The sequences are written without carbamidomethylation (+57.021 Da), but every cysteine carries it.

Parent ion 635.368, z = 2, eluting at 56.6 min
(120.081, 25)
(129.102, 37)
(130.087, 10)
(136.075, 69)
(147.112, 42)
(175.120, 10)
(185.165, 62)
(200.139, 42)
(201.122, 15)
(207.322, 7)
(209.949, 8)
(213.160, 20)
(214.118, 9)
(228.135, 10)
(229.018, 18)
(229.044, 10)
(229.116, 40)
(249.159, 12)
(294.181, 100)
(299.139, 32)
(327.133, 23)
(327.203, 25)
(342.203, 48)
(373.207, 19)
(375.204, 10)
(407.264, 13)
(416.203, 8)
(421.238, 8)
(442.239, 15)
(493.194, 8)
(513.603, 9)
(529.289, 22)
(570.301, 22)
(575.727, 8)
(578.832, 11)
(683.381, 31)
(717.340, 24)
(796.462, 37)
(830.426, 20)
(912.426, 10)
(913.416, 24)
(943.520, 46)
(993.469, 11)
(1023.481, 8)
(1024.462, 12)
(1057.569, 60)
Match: IVNFLLQHSAK, very strong
Matched intensity: 48%
Bonds covered: 8 of 10
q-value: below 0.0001
Precursor neutral mass: 1268.721 Da
Stretches of unproven order: H8-A10
Fragment ions: 120.081 is imm F | 129.102 is y1-H2O+ | 130.087 is y1-NH3+ | 147.112 is y1+ | 185.165 is a2+ | 200.139 is y2-H2O+ | 201.122 is y2-NH3+ | 213.160 is b2+ | 327.203 is b3+ | 375.204 is internal NFL | 442.239 is y4+ | 529.289 is y9++ | 570.301 is y5+ | 578.832 is y10++ | 683.381 is y6+ | 796.462 is y7+ | 943.520 is y8+ | 1057.569 is y9+

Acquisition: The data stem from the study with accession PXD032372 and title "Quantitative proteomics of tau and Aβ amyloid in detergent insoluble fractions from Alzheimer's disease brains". In terms of species, the sample is from Homo sapiens. Experimental condition: material: frontal cortex; clinical group: Alzheimer's disease. Digestion enzyme: trypsin. The instrument in this experiment was Orbitrap Eclipse; ions were fragmented by HCD.